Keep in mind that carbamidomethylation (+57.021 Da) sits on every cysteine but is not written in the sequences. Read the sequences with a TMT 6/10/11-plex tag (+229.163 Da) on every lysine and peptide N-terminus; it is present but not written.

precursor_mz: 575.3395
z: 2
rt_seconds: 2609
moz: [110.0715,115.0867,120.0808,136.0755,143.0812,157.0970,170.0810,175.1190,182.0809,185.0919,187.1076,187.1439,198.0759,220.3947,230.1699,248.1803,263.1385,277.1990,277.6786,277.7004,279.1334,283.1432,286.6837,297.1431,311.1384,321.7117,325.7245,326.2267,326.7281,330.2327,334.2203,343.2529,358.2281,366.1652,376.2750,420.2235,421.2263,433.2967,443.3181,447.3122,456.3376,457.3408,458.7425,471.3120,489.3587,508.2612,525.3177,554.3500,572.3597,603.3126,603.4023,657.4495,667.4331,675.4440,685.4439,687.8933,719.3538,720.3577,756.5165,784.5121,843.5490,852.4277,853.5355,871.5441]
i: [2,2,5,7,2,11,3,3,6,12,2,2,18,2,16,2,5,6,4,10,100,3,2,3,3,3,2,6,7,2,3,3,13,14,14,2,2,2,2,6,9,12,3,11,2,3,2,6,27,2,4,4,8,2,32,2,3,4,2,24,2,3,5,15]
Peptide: QITIVSPY (prob. 99%)
Molecular formula: C51[13C]4H89N10[15N]O15
Cleavages seen: 7 of 7
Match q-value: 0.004
Protein: Cardiolipin synthase (cls, A0A6P1ZC37)
Neutral mass: 1148.664 Da
Termini: one end was not made by the enzyme
Residues the ladder does not order: none
Assignments: immonium Y 136.0755, int(SP-CO) 157.0970, y1 182.0809, int(SP) 185.0919, int(VS) 187.1076, intact tag 230.1699, y2 279.1334, a1 330.2327, b1 358.2281, y3 366.1652, a2 443.3181, b2 471.3120, b3-H2O 554.3500, b3 572.3597, a4 657.4495, b4-H2O 667.4331, b4 685.4439, a5 756.5165, b5 784.5121, a6 843.5490, b6-H2O 853.5355, b6 871.5441

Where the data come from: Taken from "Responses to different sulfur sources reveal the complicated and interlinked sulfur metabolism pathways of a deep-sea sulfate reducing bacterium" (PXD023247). The sample is from Oceanidesulfovibrio marinus. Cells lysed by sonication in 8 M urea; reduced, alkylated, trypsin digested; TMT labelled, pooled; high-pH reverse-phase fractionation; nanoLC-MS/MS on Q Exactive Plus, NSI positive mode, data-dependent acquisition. Sample conditions: run type: fraction series; strain: CS1; material: cells. Protease for the digest: trypsin. Acquisition: HCD on Q Exactive Plus.